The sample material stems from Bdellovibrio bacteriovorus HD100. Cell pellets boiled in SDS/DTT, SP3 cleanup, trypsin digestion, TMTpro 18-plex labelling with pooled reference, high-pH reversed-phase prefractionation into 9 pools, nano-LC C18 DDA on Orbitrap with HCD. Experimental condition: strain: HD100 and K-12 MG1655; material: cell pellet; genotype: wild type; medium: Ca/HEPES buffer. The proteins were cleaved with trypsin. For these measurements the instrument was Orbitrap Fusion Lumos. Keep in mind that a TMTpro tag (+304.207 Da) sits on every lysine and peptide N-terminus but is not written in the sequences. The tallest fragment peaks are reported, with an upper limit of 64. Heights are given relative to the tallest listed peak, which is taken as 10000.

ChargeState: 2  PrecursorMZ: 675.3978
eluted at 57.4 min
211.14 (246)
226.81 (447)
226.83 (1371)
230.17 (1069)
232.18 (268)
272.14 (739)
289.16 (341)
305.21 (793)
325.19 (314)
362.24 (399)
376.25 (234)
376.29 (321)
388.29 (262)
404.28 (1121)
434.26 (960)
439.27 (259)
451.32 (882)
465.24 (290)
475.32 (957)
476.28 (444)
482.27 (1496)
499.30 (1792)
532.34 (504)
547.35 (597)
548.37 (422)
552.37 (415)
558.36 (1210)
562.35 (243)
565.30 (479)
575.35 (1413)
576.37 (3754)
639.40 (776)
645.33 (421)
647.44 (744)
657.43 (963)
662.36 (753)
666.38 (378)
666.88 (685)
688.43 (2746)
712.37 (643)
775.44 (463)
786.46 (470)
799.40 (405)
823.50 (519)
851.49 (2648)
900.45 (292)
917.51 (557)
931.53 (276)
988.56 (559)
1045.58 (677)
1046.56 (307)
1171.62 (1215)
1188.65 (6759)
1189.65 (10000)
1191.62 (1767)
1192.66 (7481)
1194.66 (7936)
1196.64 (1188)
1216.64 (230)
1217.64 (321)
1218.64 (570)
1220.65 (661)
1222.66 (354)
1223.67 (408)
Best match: GGGVLYPINR, almost certain
Modifications: only the fixed ones
Calculated mass: 1348.7788 Da
Mass error: +1.7 ppm
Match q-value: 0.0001
Protein match: 2-oxoglutarate/malate translocator (Bd1887, Q6MLW6)
Residues: 153-162
Taxon: Bdellovibrio bacteriovorus
Stretches of unproven order: P7-I8, N9-R10
Assignments: 272.14 y2-17; 289.16 y2; 305.21 cleaved tag; 362.24 b1; 476.28 b3; 482.27 y4-17; 499.30 y4; 547.35 a4; 575.35 b4; 645.33 y5-17; 662.36 y5; 666.88 parent-17^2; 688.43 b5; 775.44 y6; 823.50 a6; 851.49 b6; 931.53 y8; 988.56 y9